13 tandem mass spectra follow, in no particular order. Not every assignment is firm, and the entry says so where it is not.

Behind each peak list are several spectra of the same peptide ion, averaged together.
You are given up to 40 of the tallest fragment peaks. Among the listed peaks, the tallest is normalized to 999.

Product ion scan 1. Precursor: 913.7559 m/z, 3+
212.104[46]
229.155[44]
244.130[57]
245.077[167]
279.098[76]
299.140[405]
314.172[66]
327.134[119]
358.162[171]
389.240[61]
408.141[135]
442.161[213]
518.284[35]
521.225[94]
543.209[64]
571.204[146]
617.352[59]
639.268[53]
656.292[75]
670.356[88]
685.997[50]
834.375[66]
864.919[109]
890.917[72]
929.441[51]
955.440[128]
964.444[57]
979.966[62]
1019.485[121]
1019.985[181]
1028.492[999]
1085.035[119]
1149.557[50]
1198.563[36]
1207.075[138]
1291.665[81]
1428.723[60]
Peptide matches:
- YYDELPTEGNEHGQAFRDVELEK	99%
Mods: none
Interpreted peaks:
245.08 → internal DE
279.10 → internal YD
299.14 → a2
327.13 → b2
358.16 → internal DEL
389.24 → y3
408.14 → internal YDE
442.16 → b3
518.28 → y4
521.23 → internal YDEL
543.21 → a4
571.20 → b4
617.35 → y5
864.92 → y15++
929.44 → y16++
979.97 → y17++
1019.49 → y18-H2O++
1019.99 → y18-NH3++
1028.49 → y18++
1085.04 → y19++
1149.56 → y20++
1198.56 → y21-NH3++
1207.08 → y21++
1291.67 → y11
1428.72 → y12

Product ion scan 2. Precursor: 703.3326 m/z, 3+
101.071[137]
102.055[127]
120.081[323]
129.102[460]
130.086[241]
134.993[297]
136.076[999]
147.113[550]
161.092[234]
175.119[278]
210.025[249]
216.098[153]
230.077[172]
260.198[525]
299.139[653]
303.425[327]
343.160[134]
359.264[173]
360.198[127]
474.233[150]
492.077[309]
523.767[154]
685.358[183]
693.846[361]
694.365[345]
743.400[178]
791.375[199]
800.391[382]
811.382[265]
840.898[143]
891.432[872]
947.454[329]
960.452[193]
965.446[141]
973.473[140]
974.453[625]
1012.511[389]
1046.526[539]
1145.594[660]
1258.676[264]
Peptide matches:
- YYTVFDRDNNRVGFAEAA	60%
- something else	40%
Interpreted peaks:
102.06 → imm E
120.08 → imm F
136.08 → imm Y
161.09 → y2
299.14 → a2
343.16 → y4-H2O
791.38 → y14++
891.43 → y16++
965.45 → b16-H2O++
974.45 → b16++

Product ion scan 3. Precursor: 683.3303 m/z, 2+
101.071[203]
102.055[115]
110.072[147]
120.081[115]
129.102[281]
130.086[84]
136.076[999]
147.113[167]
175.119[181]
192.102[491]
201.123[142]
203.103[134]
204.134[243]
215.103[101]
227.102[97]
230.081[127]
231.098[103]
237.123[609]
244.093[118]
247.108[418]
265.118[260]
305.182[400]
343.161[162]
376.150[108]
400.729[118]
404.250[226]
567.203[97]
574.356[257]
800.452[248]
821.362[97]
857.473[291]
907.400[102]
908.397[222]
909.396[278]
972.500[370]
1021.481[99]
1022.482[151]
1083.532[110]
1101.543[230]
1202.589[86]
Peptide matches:
- YTEN[Deamidated]GPEGLVTGK	99%
Mods: deamidation on N4
Interpreted peaks:
102.06 → imm E
129.10 → y1-H2O
130.09 → y1-NH3
136.08 → imm Y
147.11 → y1
201.12 → internal VT
203.10 → internal TE-CO
204.13 → y2
227.10 → internal PE
231.10 → internal TE
237.12 → a2
247.11 → b2-H2O
265.12 → b2
305.18 → y3
376.15 → b3-H2O
400.73 → y8++
404.25 → y4
574.36 → y6
800.45 → y8
857.47 → y9
972.50 → y10
1083.53 → y11-H2O
1101.54 → y11
1202.59 → y12

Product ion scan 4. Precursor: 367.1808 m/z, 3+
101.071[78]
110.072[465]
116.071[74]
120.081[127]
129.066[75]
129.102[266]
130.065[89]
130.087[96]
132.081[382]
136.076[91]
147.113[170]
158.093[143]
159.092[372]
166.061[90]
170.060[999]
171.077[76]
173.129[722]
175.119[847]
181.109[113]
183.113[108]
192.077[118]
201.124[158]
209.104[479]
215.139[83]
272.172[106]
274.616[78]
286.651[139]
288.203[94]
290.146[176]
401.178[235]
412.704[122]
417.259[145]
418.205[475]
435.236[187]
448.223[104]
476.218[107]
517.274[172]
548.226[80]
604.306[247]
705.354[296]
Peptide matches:
- WAHTSVQDR	99%
Mods: none
Interpreted peaks:
101.07 → imm Q
110.07 → imm H
158.09 → y1-NH3
159.09 → imm W
175.12 → y1
181.11 → internal AH-CO
209.10 → internal AH
290.15 → y2
401.18 → y3-NH3
412.70 → y7-H2O++
418.21 → y3
448.22 → y8-H2O++
517.27 → y4
604.31 → y5
705.35 → y6

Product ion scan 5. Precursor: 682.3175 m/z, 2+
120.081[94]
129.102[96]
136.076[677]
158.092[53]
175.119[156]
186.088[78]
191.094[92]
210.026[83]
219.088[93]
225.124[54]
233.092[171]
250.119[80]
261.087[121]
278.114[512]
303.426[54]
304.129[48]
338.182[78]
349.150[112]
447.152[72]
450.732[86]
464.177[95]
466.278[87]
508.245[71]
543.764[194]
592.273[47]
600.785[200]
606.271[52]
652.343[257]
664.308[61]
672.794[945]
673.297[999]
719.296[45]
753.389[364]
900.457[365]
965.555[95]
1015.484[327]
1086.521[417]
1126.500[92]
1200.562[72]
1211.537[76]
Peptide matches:
- YNADFTGEKYR	99%
Mods: none
Interpreted peaks:
120.08 → imm F
136.08 → imm Y
158.09 → y1-NH3
175.12 → y1
186.09 → internal NA
250.12 → a2
261.09 → b2-NH3
278.11 → b2
338.18 → y2
349.15 → b3
447.15 → b4-NH3
450.73 → y7++
464.18 → b4
466.28 → y3
508.25 → y8++
543.76 → y9++
592.27 → y10-NH3++
600.79 → y10++
652.34 → y5
753.39 → y6
900.46 → y7
1015.48 → y8
1086.52 → y9
1200.56 → y10

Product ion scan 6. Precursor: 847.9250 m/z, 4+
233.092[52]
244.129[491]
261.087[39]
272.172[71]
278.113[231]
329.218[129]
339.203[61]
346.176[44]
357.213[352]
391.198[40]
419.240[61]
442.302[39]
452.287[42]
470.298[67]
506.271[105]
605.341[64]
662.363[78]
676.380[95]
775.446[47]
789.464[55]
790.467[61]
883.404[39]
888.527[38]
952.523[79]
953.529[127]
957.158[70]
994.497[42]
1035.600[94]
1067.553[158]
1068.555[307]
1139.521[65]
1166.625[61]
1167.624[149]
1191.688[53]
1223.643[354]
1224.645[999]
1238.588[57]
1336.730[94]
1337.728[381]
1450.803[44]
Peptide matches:
- YNIEPVITLSHFEM[Oxidation]PLHLVQQYGSWTNR	60%
- something else	40%
Interpreted peaks:
261.09 → b2-NH3
278.11 → b2
391.20 → b3
883.40 → y7
957.16 → y24+++
1139.52 → y9
1238.59 → y10

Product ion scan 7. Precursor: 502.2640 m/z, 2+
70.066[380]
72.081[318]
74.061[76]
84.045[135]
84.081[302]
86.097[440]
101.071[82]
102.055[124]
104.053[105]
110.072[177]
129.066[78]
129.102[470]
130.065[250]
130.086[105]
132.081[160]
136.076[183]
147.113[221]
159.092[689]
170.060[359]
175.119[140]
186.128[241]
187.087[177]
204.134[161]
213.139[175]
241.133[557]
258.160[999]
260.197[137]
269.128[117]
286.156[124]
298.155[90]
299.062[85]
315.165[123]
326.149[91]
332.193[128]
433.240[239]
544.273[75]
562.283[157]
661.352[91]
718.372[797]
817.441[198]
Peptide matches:
- WVGVETQGK	99%
Mods: none
Interpreted peaks:
72.08 → imm V
74.06 → imm T
84.05 → imm E-H2O
84.08 → imm K-NH3
101.07 → imm Q
102.06 → imm E
129.10 → y1-H2O
130.09 → y1-NH3
147.11 → y1
159.09 → imm W
186.13 → y2-H2O
204.13 → y2
258.16 → a2
286.16 → b2
315.17 → y3-NH3
332.19 → y3
433.24 → y4
544.27 → y5-H2O
562.28 → y5
661.35 → y6
718.37 → y7
817.44 → y8

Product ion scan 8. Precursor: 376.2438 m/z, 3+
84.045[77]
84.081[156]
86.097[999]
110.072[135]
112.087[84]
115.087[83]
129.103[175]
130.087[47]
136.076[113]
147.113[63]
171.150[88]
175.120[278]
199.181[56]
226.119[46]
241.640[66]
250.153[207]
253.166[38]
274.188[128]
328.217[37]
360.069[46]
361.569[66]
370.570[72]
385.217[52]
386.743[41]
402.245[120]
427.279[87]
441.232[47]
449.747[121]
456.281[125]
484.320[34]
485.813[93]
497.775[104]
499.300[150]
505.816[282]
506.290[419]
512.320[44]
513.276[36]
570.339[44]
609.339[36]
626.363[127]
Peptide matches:
- VVRNTLLRR	90%
Mods: none
Interpreted peaks:
86.10 → imm L/I
112.09 → imm R-NH3
171.15 → a2
175.12 → y1
328.22 → internal TLL
370.57 → prec-NH3+++
386.74 → y6++
427.28 → y3-NH3
456.28 → y7-NH3++
484.32 → internal TLLR
505.82 → y8-NH3++
570.34 → b5

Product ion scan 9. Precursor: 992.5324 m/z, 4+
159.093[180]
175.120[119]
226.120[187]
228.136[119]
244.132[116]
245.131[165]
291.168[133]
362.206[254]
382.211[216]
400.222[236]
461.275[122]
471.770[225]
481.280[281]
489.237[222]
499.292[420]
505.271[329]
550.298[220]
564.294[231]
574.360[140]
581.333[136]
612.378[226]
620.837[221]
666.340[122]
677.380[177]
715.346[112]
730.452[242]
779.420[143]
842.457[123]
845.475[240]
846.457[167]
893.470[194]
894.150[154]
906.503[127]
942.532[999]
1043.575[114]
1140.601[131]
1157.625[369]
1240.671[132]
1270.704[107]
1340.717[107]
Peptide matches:
- WQTHLINPHIILSKEPQGFVADATINTPN[Deamidated]GVLVASGK	90%
Mods: deamidation on N29
Interpreted peaks:
159.09 → imm W
226.12 → internal PQ
228.14 → internal IN
291.17 → y3
362.21 → y4
400.22 → internal ATIN
461.28 → y5
471.77 → y10++
564.29 → b9++
574.36 → y6
581.33 → internal PN[Deamidated]GVLV
620.84 → b10++
666.34 → b5
677.38 → b11++
730.45 → y8
779.42 → b6
842.46 → b22+++
845.48 → y9
893.47 → b7
942.53 → y10
1043.58 → y11
1140.60 → y12-NH3
1157.63 → y12
1240.67 → b10
1270.70 → y13
1340.72 → b24-NH3++

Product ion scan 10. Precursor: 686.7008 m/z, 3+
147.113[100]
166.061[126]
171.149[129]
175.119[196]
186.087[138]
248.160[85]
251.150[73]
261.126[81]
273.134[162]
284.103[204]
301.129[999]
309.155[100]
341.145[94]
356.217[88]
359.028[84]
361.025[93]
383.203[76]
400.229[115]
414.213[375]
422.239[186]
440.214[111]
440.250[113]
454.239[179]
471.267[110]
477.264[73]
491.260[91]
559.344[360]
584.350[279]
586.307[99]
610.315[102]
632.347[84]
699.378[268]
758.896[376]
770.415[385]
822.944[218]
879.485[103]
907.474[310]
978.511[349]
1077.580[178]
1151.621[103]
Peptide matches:
- YHIKPENVVAHADIAPQR	99%
Mods: none
Interpreted peaks:
175.12 → y1
251.15 → internal HI
273.13 → a2
301.13 → b2
341.15 → internal PEN
383.20 → y3-NH3
400.23 → y3
414.21 → b3
440.21 → internal PENV
454.24 → y8++
471.27 → y4
491.26 → b8++
584.35 → y5
610.32 → internal PENVVA
632.35 → y17+++
699.38 → y6
758.90 → y14++
770.42 → y7
822.94 → y15++
879.49 → y16++
907.47 → y8
978.51 → y9
1077.58 → y10
1151.62 → b10

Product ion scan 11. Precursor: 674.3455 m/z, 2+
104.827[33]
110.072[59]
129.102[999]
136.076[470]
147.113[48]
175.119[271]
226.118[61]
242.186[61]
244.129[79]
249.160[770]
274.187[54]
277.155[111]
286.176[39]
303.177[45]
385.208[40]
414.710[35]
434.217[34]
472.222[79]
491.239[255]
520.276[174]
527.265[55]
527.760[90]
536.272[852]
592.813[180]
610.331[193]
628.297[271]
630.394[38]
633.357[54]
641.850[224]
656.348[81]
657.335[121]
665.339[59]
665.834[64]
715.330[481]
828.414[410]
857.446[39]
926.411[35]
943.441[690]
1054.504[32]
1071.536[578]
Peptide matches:
- YIKDLSHGMQR	99%
Mods: none
Interpreted peaks:
110.07 → imm H
136.08 → imm Y
175.12 → y1
242.19 → internal IK
244.13 → internal KD
249.16 → a2
277.16 → b2
303.18 → y2
414.71 → y7++
434.22 → y3
472.22 → y8++
491.24 → y4
520.28 → b4
527.27 → y9-H2O++
527.76 → y9-NH3++
536.27 → y9++
592.81 → y10++
628.30 → y5
633.36 → b5
665.34 → prec-H2O++
665.83 → prec-NH3++
715.33 → y6
828.41 → y7
857.45 → b7
926.41 → y8-NH3
943.44 → y8
1054.50 → y9-NH3
1071.54 → y9

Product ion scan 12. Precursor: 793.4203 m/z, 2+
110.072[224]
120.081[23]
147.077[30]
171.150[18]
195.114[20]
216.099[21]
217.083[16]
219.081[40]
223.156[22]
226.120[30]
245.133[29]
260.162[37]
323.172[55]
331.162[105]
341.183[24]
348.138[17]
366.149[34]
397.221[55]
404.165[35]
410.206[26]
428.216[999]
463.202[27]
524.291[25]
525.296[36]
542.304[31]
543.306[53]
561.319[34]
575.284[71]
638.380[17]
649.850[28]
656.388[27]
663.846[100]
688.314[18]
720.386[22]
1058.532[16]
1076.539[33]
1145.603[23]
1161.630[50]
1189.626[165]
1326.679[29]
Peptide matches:
- VVQEDRFTTIHIQ	90%
Mods: none
Interpreted peaks:
110.07 → imm H
120.08 → imm F
147.08 → y1
171.15 → a2
260.16 → y2
397.22 → y3
663.85 → b11++
720.39 → b12++
1058.53 → b9-H2O
1076.54 → b9
1161.63 → a10
1189.63 → b10
1326.68 → b11

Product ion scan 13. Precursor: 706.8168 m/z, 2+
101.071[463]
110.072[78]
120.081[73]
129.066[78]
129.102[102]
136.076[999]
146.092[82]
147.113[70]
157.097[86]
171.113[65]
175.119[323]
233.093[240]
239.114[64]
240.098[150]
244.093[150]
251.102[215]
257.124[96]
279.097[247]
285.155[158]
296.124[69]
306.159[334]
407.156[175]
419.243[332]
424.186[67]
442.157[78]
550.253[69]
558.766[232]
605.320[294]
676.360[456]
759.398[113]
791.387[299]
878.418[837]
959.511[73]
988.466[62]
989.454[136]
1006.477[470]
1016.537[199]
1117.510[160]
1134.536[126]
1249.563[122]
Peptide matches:
- YDQQSDAWIMR	99%
Mods: none
Interpreted peaks:
101.07 → imm Q
136.08 → imm Y
175.12 → y1
244.09 → internal DQ
251.10 → a2
257.12 → internal QQ
279.10 → b2
306.16 → y2
407.16 → b3
419.24 → y3
558.77 → y9-H2O++
605.32 → y4
676.36 → y5
791.39 → y6
878.42 → y7
988.47 → y8-H2O
989.45 → y8-NH3
1006.48 → y8
1117.51 → y9-NH3
1134.54 → y9
1249.56 → y10

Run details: The sample under study is from Escherichia coli. Note that fragmentation was by HCD.